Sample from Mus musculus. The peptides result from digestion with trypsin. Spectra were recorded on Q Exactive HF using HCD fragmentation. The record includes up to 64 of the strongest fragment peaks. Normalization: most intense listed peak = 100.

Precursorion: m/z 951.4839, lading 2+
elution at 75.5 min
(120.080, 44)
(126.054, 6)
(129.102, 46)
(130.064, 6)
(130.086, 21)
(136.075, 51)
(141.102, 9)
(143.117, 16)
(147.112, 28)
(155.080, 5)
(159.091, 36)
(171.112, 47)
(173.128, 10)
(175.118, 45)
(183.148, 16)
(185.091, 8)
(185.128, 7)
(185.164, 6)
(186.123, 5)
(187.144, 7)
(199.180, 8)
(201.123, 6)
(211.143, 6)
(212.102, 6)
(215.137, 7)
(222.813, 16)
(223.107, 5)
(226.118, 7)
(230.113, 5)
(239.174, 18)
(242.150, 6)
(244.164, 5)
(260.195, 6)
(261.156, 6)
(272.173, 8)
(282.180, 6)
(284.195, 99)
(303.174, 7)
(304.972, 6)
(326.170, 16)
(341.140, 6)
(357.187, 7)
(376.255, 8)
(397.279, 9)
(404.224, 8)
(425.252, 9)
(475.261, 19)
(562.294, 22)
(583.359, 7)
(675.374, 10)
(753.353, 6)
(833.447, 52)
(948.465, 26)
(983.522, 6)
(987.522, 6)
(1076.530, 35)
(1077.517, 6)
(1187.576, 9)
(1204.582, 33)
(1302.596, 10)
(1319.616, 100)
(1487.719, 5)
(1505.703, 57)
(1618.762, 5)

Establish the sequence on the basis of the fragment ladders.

Precursor at m/z 951.4839 and 2+, hence neutral mass 1900.953 Da.

y ladder as read from the C-terminus, with water plus a proton (19.018) as the base:
y1 175.118: +156.100 = R
y2 303.174: +128.056 = Q
y3 404.224: +101.050 = T
y4 475.261: +71.037 = A
y5 562.294: +87.033 = S
y6 675.374: +113.080 = L/I
y8 833.447: +158.073 = a gap that fits A + S, or G + T (order open)
y9 948.465: +115.018 = D
y10 1076.530: +128.065 = Q
y11 1204.582: +128.052 = Q
y12 1319.616: +115.034 = a mass that would fit D
y13 1505.703: +186.087 = W
Interval from the last y ion to the full peptide (MH+): 396.26 = a gap, left open

The b ladder begins at 1.007 (a proton) and is read from the N-terminus:
b2 171.112: +170.105 = a gap that fits A + V, or G + L/I (order open)
b3 284.195: +113.083 = L/I
b4 397.279: +113.084 = L/I
b5 583.359: +186.080 = W

From these steps alone: (170.105 Da)LLW(115.034 Da)QQD(158.073 Da)LSATQR. L is written for L/I.

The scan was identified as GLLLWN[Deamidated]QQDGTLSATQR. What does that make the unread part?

170.105 = GL (calculated 170.106)
115.034 = N[Deamidated] (calculated 115.027)
158.073 = GT (calculated 158.069)
Its calculated mass is 1900.964 Da, and the precursor gives 1900.953.

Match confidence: secure, 99%
Labelled peaks:
y12: 1319.616
b3: 284.195
y13: 1505.703
y8: 833.447
b2: 171.112
y1: 175.118
imm(W): 159.091
y10: 1076.530
y11: 1204.582
y9: 948.465
y5: 562.294
y4: 475.261
a2: 143.117
y6: 675.374
y12-NH3: 1302.596
int LS-CO: 173.128
b4: 397.279
y11-NH3: 1187.576
y3: 404.224
int TL-CO: 187.144
b5: 583.359
int TL: 215.137
y2: 303.174
y13++: 753.353
int TQ-H2O: 212.102
int LS: 201.123
y14: 1618.762
int TQ: 230.113